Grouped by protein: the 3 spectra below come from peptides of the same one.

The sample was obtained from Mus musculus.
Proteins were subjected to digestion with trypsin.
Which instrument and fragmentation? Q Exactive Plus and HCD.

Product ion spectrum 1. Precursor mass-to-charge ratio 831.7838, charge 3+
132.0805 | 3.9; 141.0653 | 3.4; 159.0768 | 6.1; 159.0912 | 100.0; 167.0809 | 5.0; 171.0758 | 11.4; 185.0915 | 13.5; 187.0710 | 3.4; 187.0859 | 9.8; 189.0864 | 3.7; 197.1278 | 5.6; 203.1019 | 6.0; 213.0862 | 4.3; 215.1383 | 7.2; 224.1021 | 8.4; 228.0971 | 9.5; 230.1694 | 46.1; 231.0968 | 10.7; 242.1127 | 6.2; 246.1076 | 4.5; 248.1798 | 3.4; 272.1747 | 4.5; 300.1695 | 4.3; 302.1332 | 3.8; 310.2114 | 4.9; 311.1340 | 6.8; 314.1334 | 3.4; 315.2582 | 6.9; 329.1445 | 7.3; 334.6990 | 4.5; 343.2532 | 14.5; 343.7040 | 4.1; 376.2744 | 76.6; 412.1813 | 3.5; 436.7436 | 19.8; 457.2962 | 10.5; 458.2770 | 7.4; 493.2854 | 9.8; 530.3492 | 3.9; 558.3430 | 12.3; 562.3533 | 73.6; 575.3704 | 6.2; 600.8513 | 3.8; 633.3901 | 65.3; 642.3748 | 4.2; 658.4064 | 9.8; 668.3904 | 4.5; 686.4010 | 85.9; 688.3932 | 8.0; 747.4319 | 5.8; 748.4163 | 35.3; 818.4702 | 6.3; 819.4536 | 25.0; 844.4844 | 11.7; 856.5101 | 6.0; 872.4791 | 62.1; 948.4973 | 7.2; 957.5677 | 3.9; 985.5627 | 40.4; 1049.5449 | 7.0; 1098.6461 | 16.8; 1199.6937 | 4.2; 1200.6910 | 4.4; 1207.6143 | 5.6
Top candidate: (tmt)-INTQWLLTSGTTEAN(deam)AWK(tmt), probability 0.99
Fragment annotation: 159.0912 [Imm-W] | 686.4010 [b(4)] | 376.2744 [y(1)] | 562.3533 [y(2)] | 633.3901 [y(3)] | 872.4791 [b(5)] | 230.1694 [cleaved tag] | 985.5627 [b(6)] | 748.4163 [y(4)] | 819.4536 [y(5)] | 1098.6461 [b(7)] | 343.2532 [b(1)] | 185.0915 [int. TT-H2O] | 558.3430 [b(3)] | 844.4844 [a(5)] | 171.0758 [int. TS-H2O] | 231.0968 [int. TE] | 457.2962 [b(2)] | 658.4064 [a(4)] | 228.0971 [int. TSG-H2O] | 948.4973 [y(6)] | 215.1383 [int. LT] | 1049.5449 [y(7)] | 315.2582 [a(1)] | 159.0768 [int. GT] | 203.1019 [int. TT] | 197.1278 [int. LT-H2O] | 1207.6143 [y(9)] | 272.1747 [int. WL-CO] | 246.1076 [int. TSG] | 668.3904 [b(4)-H2O] | 1200.6910 [b(8) isotope] | 213.0862 [int. TE-H2O] | 300.1695 [int. WL] | 1199.6937 [b(8)] | 957.5677 [a(6)] | 530.3492 [a(3)] | 302.1332 [int. TEA] | 189.0864 [int. TS] | 141.0653 [int. GT-H2O] | 187.0710 [int. AN(deam)]

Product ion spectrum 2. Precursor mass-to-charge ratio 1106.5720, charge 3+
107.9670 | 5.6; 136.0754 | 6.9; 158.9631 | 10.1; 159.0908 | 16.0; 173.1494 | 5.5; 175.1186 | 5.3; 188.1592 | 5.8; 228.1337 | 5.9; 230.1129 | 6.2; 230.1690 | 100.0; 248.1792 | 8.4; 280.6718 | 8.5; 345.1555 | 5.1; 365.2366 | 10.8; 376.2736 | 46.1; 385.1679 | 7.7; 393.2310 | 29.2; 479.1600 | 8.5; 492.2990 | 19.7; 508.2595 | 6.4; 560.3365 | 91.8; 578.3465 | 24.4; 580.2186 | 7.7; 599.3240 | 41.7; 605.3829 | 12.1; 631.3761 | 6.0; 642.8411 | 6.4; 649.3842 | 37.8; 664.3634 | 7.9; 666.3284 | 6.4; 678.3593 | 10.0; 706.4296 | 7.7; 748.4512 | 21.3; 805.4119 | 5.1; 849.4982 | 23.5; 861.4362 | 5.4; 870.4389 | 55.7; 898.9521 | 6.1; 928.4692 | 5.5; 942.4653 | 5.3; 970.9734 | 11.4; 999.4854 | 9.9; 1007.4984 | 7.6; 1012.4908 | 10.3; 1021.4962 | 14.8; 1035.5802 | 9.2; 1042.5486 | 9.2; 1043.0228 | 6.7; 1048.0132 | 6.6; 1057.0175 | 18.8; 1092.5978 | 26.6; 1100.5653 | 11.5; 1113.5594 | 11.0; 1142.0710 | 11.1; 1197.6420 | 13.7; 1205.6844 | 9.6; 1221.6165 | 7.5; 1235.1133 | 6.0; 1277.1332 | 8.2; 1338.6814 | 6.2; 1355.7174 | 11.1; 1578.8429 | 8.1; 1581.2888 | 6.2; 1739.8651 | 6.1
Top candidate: (tmt)-YVLTGRYDSAPATDGSGTALGWTVAW(ox)K(tmt), probability 0.90
Fragment annotation: 230.1690 [cleaved tag] | 560.3365 [y(2)-H2O] | 870.4389 [b(14)++] | 376.2736 [y(1)] | 599.3240 [b(8)++] | 649.3842 [y(3)] | 393.2310 [b(1)] | 1092.5978 [y(7)] | 578.3465 [y(2)] | 849.4982 [y(5)] | 748.4512 [y(4)] | 492.2990 [b(2)] | 1057.0175 [b(19)++] | 159.0908 [Imm-W] | 1021.4962 [b(18)++] | 1197.6420 [b(8)] | 605.3829 [b(3)] | 1100.5653 [parent-H2O+++] | 970.9734 [b(17)++] | 1142.0710 [b(21)++] | 1355.7174 [b(10)] | 1113.5594 [b(20)++] | 365.2366 [a(1)] | 1012.4908 [b(18)-H2O++] | 678.3593 [b(10)++] | 1205.6844 [y(8)] | 1035.5802 [y(6)] | 1578.8429 [y(13)] | 385.1679 [int. PATD] | 706.4296 [b(4)] | 136.0754 [Imm-Y] | 1048.0132 [b(19)-H2O++] | 642.8411 [b(9)++] | 1338.6814 [b(10)-NH3] | 230.1129 [int. GTA] | 1739.8651 [b(14)] | 898.9521 [b(15)++] | 631.3761 [y(3)-H2O] | 1235.1133 [b(22)++] | 861.4362 [b(14)-H2O++] | 942.4653 [b(16)++] | 345.1555 [int. GWT]

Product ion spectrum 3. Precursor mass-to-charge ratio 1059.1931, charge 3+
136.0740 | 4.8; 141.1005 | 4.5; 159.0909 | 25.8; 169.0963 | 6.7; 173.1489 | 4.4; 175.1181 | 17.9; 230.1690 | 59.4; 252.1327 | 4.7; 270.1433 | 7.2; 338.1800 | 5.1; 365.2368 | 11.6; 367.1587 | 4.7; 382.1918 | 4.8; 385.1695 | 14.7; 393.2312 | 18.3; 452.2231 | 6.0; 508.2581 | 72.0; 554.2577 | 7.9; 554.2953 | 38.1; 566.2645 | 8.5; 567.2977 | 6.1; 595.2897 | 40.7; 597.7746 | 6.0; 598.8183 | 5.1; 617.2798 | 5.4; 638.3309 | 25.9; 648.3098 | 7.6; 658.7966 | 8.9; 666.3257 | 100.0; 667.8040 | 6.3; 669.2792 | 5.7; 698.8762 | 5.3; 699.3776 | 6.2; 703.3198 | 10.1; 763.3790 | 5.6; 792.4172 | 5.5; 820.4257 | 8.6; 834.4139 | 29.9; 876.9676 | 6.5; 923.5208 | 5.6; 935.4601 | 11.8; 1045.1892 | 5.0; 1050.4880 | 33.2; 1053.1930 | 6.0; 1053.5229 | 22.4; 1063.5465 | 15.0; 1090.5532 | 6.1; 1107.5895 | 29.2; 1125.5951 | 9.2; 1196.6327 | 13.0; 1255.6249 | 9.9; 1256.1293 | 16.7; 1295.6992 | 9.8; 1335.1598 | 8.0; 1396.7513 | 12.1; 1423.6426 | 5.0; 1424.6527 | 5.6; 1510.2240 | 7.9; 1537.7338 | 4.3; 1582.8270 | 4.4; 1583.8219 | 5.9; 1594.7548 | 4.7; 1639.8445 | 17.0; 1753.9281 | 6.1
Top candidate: (tmt)-YDSAPATDGSGTALGWTVAW(ox)K(tmt)NNYR, probability 0.90
Fragment annotation: 666.3257 [b(4)] | 508.2581 [b(2)] | 230.1690 [cleaved tag] | 595.2897 [b(3)] | 1050.4880 [b(8)] | 834.4139 [b(6)] | 638.3309 [a(4)] | 159.0909 [Imm-W] | 1053.5229 [parent-NH3+++] | 393.2312 [b(1)] | 175.1181 [y(1)] | 1639.8445 [y(11)] | 1256.1293 [y(21)++ isotope] | 1063.5465 [y(17)++] | 385.1695 [int. PATD] | 1196.6327 [y(7)] | 1396.7513 [y(9)] | 935.4601 [b(7)] | 365.2368 [a(1)] | 1255.6249 [y(21)++] | 1295.6992 [y(8)] | 1125.5951 [y(6)] | 820.4257 [y(11)++] | 566.2645 [y(4)] | 648.3098 [b(4)-H2O] | 270.1433 [int. PAT] | 169.0963 [int. AP] | 876.9676 [y(12)++] | 699.3776 [y(9)++ isotope] | 567.2977 [a(3)] | 452.2231 [y(3)] | 1053.1930 [parent-H2O+++] | 1583.8219 [y(10) isotope] | 923.5208 [y(5)] | 1424.6527 [b(13) isotope] | 763.3790 [b(5)] | 698.8762 [y(9)++] | 338.1800 [y(2)] | 598.8183 [y(7)++] | 1423.6426 [b(13)] | 136.0740 [Imm-Y] | 252.1327 [int. PAT-H2O] | 141.1005 [int. AP-CO] | 1582.8270 [y(10)]

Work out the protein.
Streptavidin (P22629, Streptomyces avidinii).

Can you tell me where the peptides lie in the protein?
YVLTGRYDSAPATDGSGTALGWTVAWK (78-104), YDSAPATDGSGTALGWTVAWKNNYR (84-108), INTQWLLTSGTTEANAWK (128-145).

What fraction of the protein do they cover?
The peptides include 49 of the 183 residues of the protein (27%).